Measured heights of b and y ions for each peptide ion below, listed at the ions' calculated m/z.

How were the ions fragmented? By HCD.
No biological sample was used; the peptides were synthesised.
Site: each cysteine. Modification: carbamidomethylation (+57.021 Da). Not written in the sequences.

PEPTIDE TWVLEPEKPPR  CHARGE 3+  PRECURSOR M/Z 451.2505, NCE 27
175.119 1 y1
185.116 1 y3++
249.163 1 y4++
272.172 1 y2
288.134 28 b2
313.685 1 y5++
362.211 44 y6++
369.224 12 y3
387.203 2 b3
426.732 10 y7++
483.274 21 y8++
497.319 5 y4
500.287 1 b4
532.809 100 y9++
625.848 10 y10++
626.362 8 y5
629.329 1 b5
723.415 27 y6
852.457 7 y7
965.541 2 y8
1064.610 1 y9

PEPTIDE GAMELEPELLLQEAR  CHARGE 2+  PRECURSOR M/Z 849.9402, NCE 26
129.066 1 b2
175.119 1 y1
246.156 2 y2
260.106 5 b3
375.199 3 y3
389.149 11 b4
502.233 10 b5
503.257 5 y4
534.806 5 y9++
599.327 1 y10++
616.341 7 y5
631.276 15 b6
655.869 1 y11++
728.328 1 b7
729.425 6 y6
785.911 1 y13++
842.509 3 y7
857.371 1 b8
970.455 2 b9
971.552 2 y8
1068.605 100 y9
1083.539 1 b10
1196.623 1 b11
1197.647 24 y10
1310.731 10 y11
1324.682 1 b12
1439.774 2 y12

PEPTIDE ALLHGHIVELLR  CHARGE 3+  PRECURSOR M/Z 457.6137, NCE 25
175.119 7 y1
185.128 30 b2
265.668 1 y4++
288.203 4 y2
298.213 3 b3
315.180 12 b6++
315.203 5 y5++
371.722 23 b7++
371.745 3 y6++
401.287 16 y3
421.256 12 b8++
435.271 4 b4
440.274 5 y7++
468.785 22 y8++
485.777 9 b9++
492.293 3 b5
530.330 67 y4
537.314 91 y9++
542.319 2 b10++
593.856 100 y10++
629.352 41 b6
629.398 57 y5
650.398 10 y11++
742.436 6 b7
742.482 9 y6
879.541 7 y7
936.562 17 y8
970.547 1 b9

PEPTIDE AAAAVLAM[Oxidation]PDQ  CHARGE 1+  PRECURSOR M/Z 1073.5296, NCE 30
143.081 1 b2
147.076 5 y1
214.119 10 b3
262.103 8 y2
285.156 32 b4
359.156 100 y3
384.224 41 b5
497.308 45 b6
506.192 32 y4
568.345 48 b7
577.229 5 y5
690.313 5 y6
715.381 14 b8
789.381 1 y7
860.418 1 y8

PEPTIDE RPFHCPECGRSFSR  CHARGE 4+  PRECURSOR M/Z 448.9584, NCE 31
175.119 5 y1
254.161 4 b2
262.151 1 y2
269.648 10 b4++
349.663 7 b5++
355.191 2 y6++
365.838 8 y9+++
401.230 17 b3
409.219 1 y3
419.182 4 y10+++
435.206 12 y7++
462.711 1 b7++
464.868 3 y11+++
496.251 4 y4
499.727 10 y8++
513.891 1 y12+++
538.288 31 b4
540.238 5 b13+++
546.242 2 y13+++
548.254 100 y9++
628.269 27 y10++
696.798 2 y11++
698.319 3 b5
770.333 1 y12++

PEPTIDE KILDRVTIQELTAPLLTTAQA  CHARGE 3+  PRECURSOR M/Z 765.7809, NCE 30
218.114 36 y2
289.151 10 y3
390.198 4 y4
470.297 4 b4
470.303 4 b8++
491.246 4 y5
534.332 4 b9++
598.854 11 b10++
604.330 1 y6
655.396 15 b11++
705.919 18 b12++
741.438 81 b13++
789.964 18 b14++
814.467 3 y8
826.515 3 b7
846.506 100 b15++
903.048 30 b16++
939.599 6 b8
953.572 10 b17++
1004.096 3 b18++
1039.615 5 b19++
1067.657 3 b9
1196.700 3 b10
1309.784 3 b11
1481.869 5 b13

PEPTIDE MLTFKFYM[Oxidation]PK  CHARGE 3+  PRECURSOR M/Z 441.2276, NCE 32
147.113 52 y1
244.166 100 y2
245.132 16 b2
346.180 4 b3
391.201 21 y3
415.217 33 y6++
488.752 12 y7++
539.276 32 y8++
554.264 30 y4
595.818 14 y9++
701.333 71 y5
829.428 36 y6
976.496 10 y7
1077.544 5 y8

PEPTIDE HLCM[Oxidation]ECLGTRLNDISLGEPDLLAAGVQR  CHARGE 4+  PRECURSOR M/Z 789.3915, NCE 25
175.119 19 y1
251.150 9 b2
303.178 7 y2
402.246 6 y3
459.267 49 y4
520.298 48 y10++
530.305 44 y5
601.342 84 y6
606.276 6 b15+++
714.426 34 y7
808.853 18 b13++
827.510 8 y8
865.395 25 b14++
899.433 11 b24+++
908.911 29 b15++
951.463 7 b26+++
965.453 32 b16++
993.963 27 b17++
1006.500 7 y27+++
1039.589 50 y10
1058.485 100 b18++
1164.525 29 b20++
1221.067 16 b21++

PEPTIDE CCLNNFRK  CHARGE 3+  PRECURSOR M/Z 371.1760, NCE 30
147.113 100 y1
225.645 8 y3++
282.666 7 y4++
303.214 11 y2
339.688 49 y5++
396.230 48 y6++
450.282 42 y3
476.245 23 y7++
564.325 43 y4
678.368 70 y5

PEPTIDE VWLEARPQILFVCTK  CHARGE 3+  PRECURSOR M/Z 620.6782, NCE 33
147.113 7 y1
248.160 15 y2
286.155 38 b2
399.239 2 b3
408.191 23 y3
490.769 1 b8++
507.260 9 y4
547.311 1 b9++
553.307 1 y9++
631.358 2 y10++
654.328 9 y5
666.876 28 y11++
677.388 1 b11++
731.398 39 y12++
755.420 1 b6
767.412 4 y6
787.940 100 y13++
806.937 1 b13++
880.496 1 y7
880.979 14 y14++
980.531 1 b8
1093.615 1 b9
1105.607 4 y9
1261.708 1 y10
1353.768 1 b11

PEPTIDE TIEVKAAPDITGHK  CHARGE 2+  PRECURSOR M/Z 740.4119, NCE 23
147.113 14 y1
215.139 44 b2
341.193 12 y3
344.182 100 b3
442.241 11 y4
443.250 52 b4
519.291 15 y10++
519.795 28 b10++
555.325 21 y5
568.825 19 y11++
571.345 14 b5
642.382 37 b6
713.419 19 b7
767.405 62 y7
838.442 43 y8
909.479 77 y9
1037.574 26 y10
1038.583 79 b10

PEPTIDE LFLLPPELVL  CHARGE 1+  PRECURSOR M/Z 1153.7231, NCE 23
374.244 4 b3
584.381 3 b5
667.403 100 y6
780.487 11 y7
810.476 2 b7
923.560 14 b8
1022.628 21 b9

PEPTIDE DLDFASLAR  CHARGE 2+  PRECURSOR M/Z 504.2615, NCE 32
175.119 8 y1
229.118 28 b2
246.156 4 y2
332.692 1 y6++
344.145 29 b3
359.240 5 y3
446.272 31 y4
491.214 2 b4
517.309 55 y5
562.251 1 b5
664.378 53 y6
779.405 100 y7
892.489 2 y8

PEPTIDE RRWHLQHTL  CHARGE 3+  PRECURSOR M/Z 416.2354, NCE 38
132.102 31 y1
157.108 7 b2++
233.150 20 y2
313.210 6 b2
318.677 45 b4++
375.220 41 b5++
439.249 100 b6++
499.289 6 b3
507.778 12 b7++
636.348 9 b4
749.432 15 b5
877.490 16 b6